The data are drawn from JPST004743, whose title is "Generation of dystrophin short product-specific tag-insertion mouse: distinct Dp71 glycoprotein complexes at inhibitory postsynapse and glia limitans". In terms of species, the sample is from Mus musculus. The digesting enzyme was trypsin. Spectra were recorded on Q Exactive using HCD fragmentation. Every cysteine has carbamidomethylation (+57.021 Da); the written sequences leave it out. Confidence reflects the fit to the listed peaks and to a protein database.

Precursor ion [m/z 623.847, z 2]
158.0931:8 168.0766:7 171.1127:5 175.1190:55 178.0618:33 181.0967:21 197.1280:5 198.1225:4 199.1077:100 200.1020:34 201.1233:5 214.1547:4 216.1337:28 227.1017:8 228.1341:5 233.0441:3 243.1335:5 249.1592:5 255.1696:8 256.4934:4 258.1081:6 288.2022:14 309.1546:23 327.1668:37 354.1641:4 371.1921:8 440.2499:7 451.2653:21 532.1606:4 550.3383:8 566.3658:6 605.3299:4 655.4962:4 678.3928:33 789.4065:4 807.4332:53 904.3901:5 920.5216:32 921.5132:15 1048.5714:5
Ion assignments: 175.1190 y1 +R; 288.2022 y2 +I; 451.2653 y3 +Y; 550.3383 y4 +V; 678.3928 y5 +Q; 807.4332 y6 +E; 920.5216 y7 +L; 1048.5714 y8 +Q; 199.1077 b2 +[+27.9949]-VA; 327.1668 b3 +Q; 440.2499 b4 +L; 158.0931 y1-NH3; 181.0967 b2-H2O; 309.1546 b3-H2O; 171.1127 a2; 200.1020 internal AQ; 228.1341 internal QV; 243.1335 internal LE; 258.1081 internal EQ; 371.1921 internal QLE
Peptide candidates:
  [+27.9949]-VAQLEQVYIR (very likely)
Modifications: formylation on the N-terminus
Chemical formula: C56H91N15O17
Monoisotopic mass: 1245.6717 Da
Cleavages seen: 8 of 9
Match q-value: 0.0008
Protein: Small nuclear ribonucleoprotein Sm D3 (Snrpd3, P62320)
Protein's organism: Mus musculus
Neutral mass: 1245.679 Da
Stretches of unproven order: V1-A2